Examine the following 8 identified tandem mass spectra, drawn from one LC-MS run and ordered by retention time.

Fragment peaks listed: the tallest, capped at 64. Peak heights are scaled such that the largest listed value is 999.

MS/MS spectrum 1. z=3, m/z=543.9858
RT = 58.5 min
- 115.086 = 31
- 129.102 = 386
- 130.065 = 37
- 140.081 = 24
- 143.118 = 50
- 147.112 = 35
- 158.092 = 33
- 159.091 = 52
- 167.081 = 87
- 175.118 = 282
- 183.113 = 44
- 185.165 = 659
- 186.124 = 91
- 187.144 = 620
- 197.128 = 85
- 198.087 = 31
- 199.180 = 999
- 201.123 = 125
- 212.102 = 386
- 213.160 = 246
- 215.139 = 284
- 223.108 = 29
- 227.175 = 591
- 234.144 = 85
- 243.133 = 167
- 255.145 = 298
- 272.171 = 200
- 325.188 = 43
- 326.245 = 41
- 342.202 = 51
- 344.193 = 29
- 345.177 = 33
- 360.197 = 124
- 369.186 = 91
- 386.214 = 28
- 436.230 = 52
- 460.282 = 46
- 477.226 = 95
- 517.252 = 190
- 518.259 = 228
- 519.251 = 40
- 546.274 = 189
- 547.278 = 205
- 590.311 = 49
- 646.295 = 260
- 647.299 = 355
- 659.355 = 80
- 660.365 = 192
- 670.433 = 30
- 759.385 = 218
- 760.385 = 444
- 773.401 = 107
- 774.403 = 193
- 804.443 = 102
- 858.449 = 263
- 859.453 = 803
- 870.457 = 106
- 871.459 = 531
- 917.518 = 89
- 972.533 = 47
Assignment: VLEVSGKLTLLDQSK
Match probability: 0.90
Molecular formula: C72H128N18O24 | Theoretical neutral mass: 1628.9349 Da | Stretches of unproven order: V1-L2, V4-K7, T9-L10, D12-Q13
Peak identities: 129.10: y(1)-H2O, 147.11: y(1), 185.17: a(2), 213.16: b(2), 234.14: y(2), 342.20: b(3), 344.19: y(3)-H2O, 345.18: y(3)-NH3, 477.23: y(4), 590.31: y(5), 804.44: y(7), 917.52: y(8)

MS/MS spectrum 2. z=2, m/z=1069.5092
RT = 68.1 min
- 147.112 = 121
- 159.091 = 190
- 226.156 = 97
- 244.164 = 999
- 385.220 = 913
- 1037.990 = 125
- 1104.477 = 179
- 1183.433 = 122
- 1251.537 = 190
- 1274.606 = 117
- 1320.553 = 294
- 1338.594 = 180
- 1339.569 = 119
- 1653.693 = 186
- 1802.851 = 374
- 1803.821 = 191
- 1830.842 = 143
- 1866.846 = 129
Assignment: RIDPC[+57.0215]M[+15.9949]SEVFSWEQIPK
Match probability: 0.90
Molecular formula: C94H144N24O29S2 | Theoretical neutral mass: 2136.9972 Da | Protein match: Crotonyl-CoA carboxylase/reductase (SAMN04488557_0099, A0A1I7MTN1) | Stretches of unproven order: R1-D3, P4-V9, W12-E13, Q14-I15
Peak identities: 147.11: y(1), 159.09: imm(W), 226.16: y(2)-H2O, 244.16: y(2), 385.22: b(3), 1104.48: b(9), 1251.54: b(10), 1320.55: b(11)-H2O, 1338.59: b(11), 1653.69: b(13), 1830.84: b(15)-CH4SO

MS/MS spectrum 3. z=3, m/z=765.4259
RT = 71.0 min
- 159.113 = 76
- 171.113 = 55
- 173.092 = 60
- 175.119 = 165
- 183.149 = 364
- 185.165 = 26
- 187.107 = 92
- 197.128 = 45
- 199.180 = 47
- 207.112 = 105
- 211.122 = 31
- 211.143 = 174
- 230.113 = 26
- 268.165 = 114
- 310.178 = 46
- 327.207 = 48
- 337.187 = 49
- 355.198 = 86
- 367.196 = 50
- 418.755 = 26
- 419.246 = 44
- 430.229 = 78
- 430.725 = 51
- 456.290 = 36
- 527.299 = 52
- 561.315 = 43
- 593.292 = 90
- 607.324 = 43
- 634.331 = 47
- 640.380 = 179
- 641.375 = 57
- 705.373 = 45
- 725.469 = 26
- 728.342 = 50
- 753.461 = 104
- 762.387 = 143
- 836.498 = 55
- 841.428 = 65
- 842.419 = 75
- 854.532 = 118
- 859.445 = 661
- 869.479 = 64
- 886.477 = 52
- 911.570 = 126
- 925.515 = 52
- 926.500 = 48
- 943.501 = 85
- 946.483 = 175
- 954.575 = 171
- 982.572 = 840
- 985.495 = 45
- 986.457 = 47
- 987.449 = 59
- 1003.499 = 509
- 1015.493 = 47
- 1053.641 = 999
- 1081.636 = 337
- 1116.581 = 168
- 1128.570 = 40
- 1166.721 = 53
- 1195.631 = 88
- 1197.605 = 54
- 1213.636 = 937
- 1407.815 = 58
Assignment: AREGVLITAGIPLGSPGATNMIR
Match probability: 0.90
Molecular formula: C99H172N30O30S | Theoretical neutral mass: 2293.2576 Da | Protein match: Pyruvate kinase (HYPDE_36823, N0BF41) | Stretches of unproven order: A1-I11, T19-N20, M21-I22
Peak identities: 171.11: int. GI, 173.09: int. TA, 175.12: y(1), 183.15: int. IP-CO, 211.12: b(2)-NH3, 211.14: int. IP, 230.11: int. TAG, 268.17: int. GIP, 355.20: int. PLGS, 419.25: y(3), 430.23: y(8)++, 607.32: y(12)++, 634.33: y(5), 705.37: y(6), 762.39: y(7), 841.43: y(8)-H2O, 842.42: y(8)-NH3, 859.45: y(8), 946.48: y(9), 985.50: y(10)-H2O, 986.46: y(10)-NH3, 1003.50: y(10), 1053.64: a(11), 1081.64: b(11), 1116.58: y(11), 1195.63: y(12)-H2O, 1213.64: y(12)

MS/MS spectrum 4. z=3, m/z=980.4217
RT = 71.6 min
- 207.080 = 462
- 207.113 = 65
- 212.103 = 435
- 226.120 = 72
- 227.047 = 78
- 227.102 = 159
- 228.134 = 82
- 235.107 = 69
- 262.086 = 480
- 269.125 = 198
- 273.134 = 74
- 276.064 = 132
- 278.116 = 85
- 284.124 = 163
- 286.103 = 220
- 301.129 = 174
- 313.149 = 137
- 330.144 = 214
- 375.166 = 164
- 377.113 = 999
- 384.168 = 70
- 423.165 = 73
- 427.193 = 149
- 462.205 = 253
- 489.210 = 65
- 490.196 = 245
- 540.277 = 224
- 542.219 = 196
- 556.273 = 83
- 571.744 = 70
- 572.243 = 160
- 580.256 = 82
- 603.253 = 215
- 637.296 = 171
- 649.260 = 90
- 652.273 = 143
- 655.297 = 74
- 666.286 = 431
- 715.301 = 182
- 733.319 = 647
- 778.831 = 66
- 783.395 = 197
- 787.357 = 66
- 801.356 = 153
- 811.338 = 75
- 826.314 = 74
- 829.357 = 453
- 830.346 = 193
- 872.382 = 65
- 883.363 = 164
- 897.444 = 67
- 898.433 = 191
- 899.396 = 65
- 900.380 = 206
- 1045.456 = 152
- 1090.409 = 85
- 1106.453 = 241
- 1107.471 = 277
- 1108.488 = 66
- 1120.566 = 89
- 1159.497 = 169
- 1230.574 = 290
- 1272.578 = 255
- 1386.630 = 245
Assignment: TC[+57.0215]DIKDPSQNINWTC[+57.0215]PEGGGGPNYAGM
Match probability: 0.90
Molecular formula: C122H183N35O44S3 | Theoretical neutral mass: 2938.2320 Da | Protein match: Electron transfer flavoprotein-ubiquinone oxidoreductase (SAMN04488557_2849, A0A1I7NQA5) | Stretches of unproven order: T1-C2, K5-D6, P7-Q9, W13-C15, P16-G21, P22-Y24, G26-M27
Peak identities: 207.08: y(2), 207.11: int. YA-CO, 212.10: int. PN, 227.10: int. PE, 228.13: int. NI, 235.11: int. YA, 262.09: b(2), 269.13: int. GPN, 273.13: int. NW-CO, 276.06: int. C[+57.0215]D, 278.12: y(3), 284.12: int. PEG, 301.13: int. NW, 313.15: int. PSQ, 375.17: int. PNY, 377.11: b(3), 427.19: int. PSQN, 490.20: b(4), 540.28: int. PSQNI, 571.74: b(10)-NH3++, 580.26: b(10)++, 652.27: y(6), 715.30: b(6)-H2O, 733.32: b(6), 899.40: b(8)-H2O, 900.38: b(8)-NH3, 1045.46: b(9), 1106.45: y(12), 1107.47: b(20)-NH3++, 1159.50: b(10), 1272.58: b(11), 1386.63: b(12)

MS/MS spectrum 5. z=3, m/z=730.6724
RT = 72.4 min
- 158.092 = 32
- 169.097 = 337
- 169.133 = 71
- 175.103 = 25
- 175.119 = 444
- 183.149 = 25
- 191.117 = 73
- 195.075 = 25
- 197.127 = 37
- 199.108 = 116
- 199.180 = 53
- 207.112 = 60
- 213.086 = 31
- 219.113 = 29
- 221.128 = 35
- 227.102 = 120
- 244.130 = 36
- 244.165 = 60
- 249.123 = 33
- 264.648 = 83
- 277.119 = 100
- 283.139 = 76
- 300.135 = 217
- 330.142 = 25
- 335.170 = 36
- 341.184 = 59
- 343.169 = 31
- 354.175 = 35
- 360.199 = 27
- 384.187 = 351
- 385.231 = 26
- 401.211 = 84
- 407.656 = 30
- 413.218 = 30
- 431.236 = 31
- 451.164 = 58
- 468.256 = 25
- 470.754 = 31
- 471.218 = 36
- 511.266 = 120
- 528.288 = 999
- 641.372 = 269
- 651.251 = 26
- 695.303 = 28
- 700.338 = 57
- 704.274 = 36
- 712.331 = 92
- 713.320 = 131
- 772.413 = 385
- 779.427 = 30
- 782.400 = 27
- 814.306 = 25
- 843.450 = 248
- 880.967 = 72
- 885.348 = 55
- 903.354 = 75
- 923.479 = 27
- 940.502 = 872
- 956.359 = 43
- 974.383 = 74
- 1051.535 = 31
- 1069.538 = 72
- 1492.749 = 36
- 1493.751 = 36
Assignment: YAEM[+15.9949]GYTAAFEPAMLPANAR
Match probability: 0.99
Molecular formula: C97H144N24O30S2 | Theoretical neutral mass: 2188.9922 Da | Protein match: Formylmethanofuran dehydrogenase, subunit A (SAMN04488557_3754, A0A1I7NVB7) | Stretches of unproven order: Y1-A8, N18-A19
Peak identities: 158.09: y(1)-NH3, 169.10: int. PA, 175.12: y(1), 191.12: int. AF-CO, 199.11: int. EP-CO, 207.11: a(2), 219.11: int. AF, 227.10: int. EP, 244.13: int. TAA, 249.12: int. FE-CO, 264.65: y(5)++, 277.12: int. FE, 283.14: int. PAN, 300.14: int. PAM, 343.17: y(3)-NH3, 354.18: int. PANA, 360.20: y(3), 413.22: int. PAML, 431.24: y(4), 470.75: y(9)++, 511.27: y(5)-NH3, 528.29: y(5), 641.37: y(6), 772.41: y(7), 814.31: b(7)-H2O, 843.45: y(8), 885.35: b(8)-H2O, 903.35: b(8), 923.48: y(9)-NH3, 940.50: y(9), 974.38: b(9), 1051.54: y(10)-H2O, 1069.54: y(10)

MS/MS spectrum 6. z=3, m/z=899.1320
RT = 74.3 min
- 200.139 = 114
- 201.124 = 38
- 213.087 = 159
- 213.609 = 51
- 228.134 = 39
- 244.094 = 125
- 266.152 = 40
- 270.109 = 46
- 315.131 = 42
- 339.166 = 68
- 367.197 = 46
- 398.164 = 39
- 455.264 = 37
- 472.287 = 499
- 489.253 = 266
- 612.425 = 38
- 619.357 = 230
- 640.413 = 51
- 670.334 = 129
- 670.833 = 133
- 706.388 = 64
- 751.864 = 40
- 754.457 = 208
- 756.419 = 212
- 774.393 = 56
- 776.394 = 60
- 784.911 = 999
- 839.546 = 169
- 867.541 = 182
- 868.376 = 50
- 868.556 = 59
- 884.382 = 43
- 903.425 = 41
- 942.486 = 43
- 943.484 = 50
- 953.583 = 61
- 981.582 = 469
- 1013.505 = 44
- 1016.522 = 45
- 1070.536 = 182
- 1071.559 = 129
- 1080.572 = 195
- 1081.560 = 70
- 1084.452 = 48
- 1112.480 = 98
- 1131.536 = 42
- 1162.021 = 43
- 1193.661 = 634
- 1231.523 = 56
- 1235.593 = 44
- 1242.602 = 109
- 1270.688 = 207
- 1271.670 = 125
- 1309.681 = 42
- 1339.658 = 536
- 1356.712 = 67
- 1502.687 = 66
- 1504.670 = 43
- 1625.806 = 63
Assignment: ARTVVIGGLNPDYPGDQWHFPLSR
Match probability: 0.99
Molecular formula: C123H183N35O34 | Theoretical neutral mass: 2694.3667 Da | Stretches of unproven order: A1-I6, P11-D12, G15-D16, P21-R24
Peak identities: 201.12: int. TV, 213.09: int. PD, 228.13: y(4)-NH3++, 244.09: int. DQ, 270.11: int. PGD, 398.16: int. PGDQ, 455.26: y(4)-NH3, 472.29: y(4), 619.36: y(5), 640.41: b(6), 670.33: y(11)++, 670.83: y(11)++ M+1, 751.86: y(12)++, 754.46: b(8), 756.42: y(6), 839.55: a(9), 867.54: b(9), 942.49: y(7), 943.48: y(7) M+1, 953.58: a(10), 981.58: b(10), 1070.54: y(8), 1193.66: b(12), 1242.60: y(10), 1339.66: y(11), 1356.71: b(13), 1625.81: b(16)

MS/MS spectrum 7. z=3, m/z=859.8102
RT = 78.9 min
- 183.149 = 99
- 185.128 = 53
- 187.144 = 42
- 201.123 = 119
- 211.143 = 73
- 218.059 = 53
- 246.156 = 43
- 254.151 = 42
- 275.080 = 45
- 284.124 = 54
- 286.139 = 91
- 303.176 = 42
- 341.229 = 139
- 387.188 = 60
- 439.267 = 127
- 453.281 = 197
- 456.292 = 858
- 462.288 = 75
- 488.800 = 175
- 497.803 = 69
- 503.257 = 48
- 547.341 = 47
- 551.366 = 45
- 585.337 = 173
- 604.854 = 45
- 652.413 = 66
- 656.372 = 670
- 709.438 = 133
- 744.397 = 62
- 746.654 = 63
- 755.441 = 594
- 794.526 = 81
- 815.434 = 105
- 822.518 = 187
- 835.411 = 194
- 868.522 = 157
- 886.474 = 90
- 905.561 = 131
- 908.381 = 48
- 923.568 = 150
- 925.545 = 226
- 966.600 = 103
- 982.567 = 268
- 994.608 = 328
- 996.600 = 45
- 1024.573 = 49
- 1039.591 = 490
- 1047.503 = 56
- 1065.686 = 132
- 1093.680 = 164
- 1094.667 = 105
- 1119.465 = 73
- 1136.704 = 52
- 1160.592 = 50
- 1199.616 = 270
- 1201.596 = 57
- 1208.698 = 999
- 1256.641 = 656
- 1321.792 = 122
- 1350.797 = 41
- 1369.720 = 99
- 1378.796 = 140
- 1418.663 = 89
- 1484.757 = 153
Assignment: ALRPLSGLTAIDIGC[+57.0215]GGGLVAEPLAR
Match probability: 0.99
Molecular formula: C112H193N33O34S | Theoretical neutral mass: 2576.4108 Da | Protein match: Ubiquinone biosynthesis O-methyltransferase (ubiG, A0A1I7NUD2) | Stretches of unproven order: A1-L2, P4-L5, S6-I11, P23-L24, A25-R26
Peak identities: 183.15: int. PL-CO, 185.13: b(2), 201.12: int. LS, 211.14: int. PL, 218.06: int. GC[+57.0215], 246.16: y(2), 275.08: int. GC[+57.0215]G, 286.14: int. DIG, 341.23: b(3), 439.27: y(4)-NH3, 456.29: y(4), 547.34: b(11)++, 551.37: b(5), 585.34: y(5), 604.85: b(12)++, 656.37: y(6), 755.44: y(7), 868.52: y(8), 925.55: y(9), 982.57: y(10), 1039.59: y(11), 1093.68: b(11), 1199.62: y(12), 1208.70: b(12), 1256.64: y(13), 1321.79: b(13), 1369.72: y(14), 1378.80: b(14), 1484.76: y(15)

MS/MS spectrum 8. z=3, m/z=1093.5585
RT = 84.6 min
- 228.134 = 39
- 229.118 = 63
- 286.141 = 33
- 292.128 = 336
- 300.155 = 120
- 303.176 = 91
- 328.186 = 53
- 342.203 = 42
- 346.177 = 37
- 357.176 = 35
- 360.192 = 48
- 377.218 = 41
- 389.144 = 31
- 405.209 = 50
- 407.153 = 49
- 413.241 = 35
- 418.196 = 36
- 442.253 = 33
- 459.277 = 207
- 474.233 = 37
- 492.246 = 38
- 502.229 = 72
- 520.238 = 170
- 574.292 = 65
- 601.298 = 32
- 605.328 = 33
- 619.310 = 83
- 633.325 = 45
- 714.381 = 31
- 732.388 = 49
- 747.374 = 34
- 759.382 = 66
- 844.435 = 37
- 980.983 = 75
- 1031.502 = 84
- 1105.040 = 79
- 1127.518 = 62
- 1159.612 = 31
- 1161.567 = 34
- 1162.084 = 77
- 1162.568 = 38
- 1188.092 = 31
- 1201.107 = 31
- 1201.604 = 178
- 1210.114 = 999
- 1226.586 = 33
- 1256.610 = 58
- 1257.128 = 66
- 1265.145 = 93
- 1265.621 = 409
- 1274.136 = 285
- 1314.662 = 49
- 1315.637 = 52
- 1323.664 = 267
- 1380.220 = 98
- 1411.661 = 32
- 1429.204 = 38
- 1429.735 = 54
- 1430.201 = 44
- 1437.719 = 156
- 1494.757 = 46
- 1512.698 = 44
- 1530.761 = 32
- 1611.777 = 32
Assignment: GYALDLVQPLFTGFQVTNAVNAAEANDRAGR
Match probability: 0.90
Molecular formula: C144H224N42O46 | Theoretical neutral mass: 3277.6480 Da | Protein match: Outer membrane protein (SAMN04488557_1836, A0A1I7NEL3) | Stretches of unproven order: G1-A3, G13-N18, A19-E24, A25-D27, A29-R31
Peak identities: 228.13: int. VQ, 229.12: int. LD, 292.13: b(3), 300.16: int. ALD, 303.18: y(3), 328.19: int. DLV, 342.20: int. LDL, 377.22: a(4), 405.21: b(4), 413.24: int. ALDL, 442.25: y(4)-NH3, 459.28: y(4), 492.25: a(5), 502.23: b(5)-H2O, 520.24: b(5), 605.33: a(6), 633.33: b(6), 714.38: b(7)-H2O, 732.39: b(7), 759.38: y(7), 980.98: y(19)++, 1031.50: y(20)++, 1105.04: y(21)++, 1127.52: y(11)-NH3, 1161.57: y(22)++, 1201.11: y(23)-H2O++, 1201.60: y(23)-NH3++, 1210.11: y(23)++, 1226.59: y(12)-NH3, 1265.15: y(24)-H2O++, 1265.62: y(24)-NH3++, 1274.14: y(24)++, 1314.66: y(13), 1323.66: y(25)++, 1380.22: y(26)++, 1411.66: y(14)-NH3, 1429.20: y(27)-NH3++, 1437.72: y(27)++, 1512.70: y(15)-NH3, 1611.78: y(16)-NH3

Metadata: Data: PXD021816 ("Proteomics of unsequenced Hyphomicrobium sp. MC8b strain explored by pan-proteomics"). The origin of the sample is Hyphomicrobium sp. MC8b. Experimental condition: strain: MC8b; material: cells; medium: mineral minimal medium; time: exponential phase; genome: PRJEB40967. The proteins were cleaved with trypsin. Mass spectrometer: Q Exactive HF.